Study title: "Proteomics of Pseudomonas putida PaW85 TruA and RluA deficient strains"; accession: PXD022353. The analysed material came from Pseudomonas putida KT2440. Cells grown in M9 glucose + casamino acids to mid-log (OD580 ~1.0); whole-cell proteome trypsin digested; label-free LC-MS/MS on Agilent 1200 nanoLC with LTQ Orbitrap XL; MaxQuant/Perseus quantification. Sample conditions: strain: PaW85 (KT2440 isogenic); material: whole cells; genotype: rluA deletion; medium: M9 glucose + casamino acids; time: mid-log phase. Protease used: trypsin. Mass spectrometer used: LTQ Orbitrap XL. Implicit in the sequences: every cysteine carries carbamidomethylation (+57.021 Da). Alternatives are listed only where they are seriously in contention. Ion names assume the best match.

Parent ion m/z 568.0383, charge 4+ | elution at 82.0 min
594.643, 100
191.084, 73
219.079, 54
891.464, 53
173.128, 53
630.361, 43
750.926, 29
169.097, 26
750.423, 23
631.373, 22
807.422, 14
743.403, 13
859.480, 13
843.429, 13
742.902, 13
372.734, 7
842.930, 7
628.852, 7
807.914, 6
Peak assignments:
* 630.361 = y6
* 742.902 = y14^2
* 807.422 = y15^2 +E
* 842.930 = y16^2 +A
* 891.464 = y17^2 +P
* 594.643 = y17^3
* 219.079 = b2 +SM
* 191.084 = a2
* 169.097 = internal PA
* 743.403 = y14^2 13C
* 843.429 = y16^2 13C
Assignment: SMTPAPAEASAPKREDPAMLAK (very likely, 90%)
Modified residues: none
Molecular formula: C96H161N27O32S2
Calculated monoisotopic mass: 2268.1242 Da
Matched intensity: 72%
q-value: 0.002
Taxon: Pseudomonas putida
Measured neutral mass: 2268.124 Da
Stretches of unproven order: S1-M2, T3-A5, A9-D16, P17-K22